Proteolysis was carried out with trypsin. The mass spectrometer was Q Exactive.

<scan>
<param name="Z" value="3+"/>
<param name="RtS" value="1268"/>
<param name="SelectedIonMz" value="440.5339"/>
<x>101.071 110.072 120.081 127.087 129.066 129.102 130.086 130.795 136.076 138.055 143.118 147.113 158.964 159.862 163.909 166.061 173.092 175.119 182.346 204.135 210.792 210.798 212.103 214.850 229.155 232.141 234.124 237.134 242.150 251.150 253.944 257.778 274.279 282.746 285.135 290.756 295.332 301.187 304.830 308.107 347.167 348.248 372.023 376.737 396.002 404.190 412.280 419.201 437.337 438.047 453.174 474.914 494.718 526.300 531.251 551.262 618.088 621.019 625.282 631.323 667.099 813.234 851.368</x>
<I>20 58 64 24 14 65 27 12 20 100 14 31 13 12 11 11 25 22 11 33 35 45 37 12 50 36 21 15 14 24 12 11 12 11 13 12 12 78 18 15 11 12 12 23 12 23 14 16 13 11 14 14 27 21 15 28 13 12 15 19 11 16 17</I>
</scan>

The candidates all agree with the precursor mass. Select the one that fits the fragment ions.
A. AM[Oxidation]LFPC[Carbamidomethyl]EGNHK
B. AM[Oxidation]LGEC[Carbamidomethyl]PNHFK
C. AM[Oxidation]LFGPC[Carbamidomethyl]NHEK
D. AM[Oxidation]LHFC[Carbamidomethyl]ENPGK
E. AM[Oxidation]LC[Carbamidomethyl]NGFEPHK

D (AM[Oxidation]LHFC[Carbamidomethyl]ENPGK).

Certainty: confident, 99%
Fragment ions: {"immonium H": 110.07, "immonium F": 120.08, "y1-H2O+": 129.10, "y1-NH3+": 130.09, "y1+": 147.11, "y2+": 204.14, "y3+": 301.19, "precursor-CH4SO+++": 419.20, "y8++": 494.72, "y9++": 551.26, "y7+": 851.37}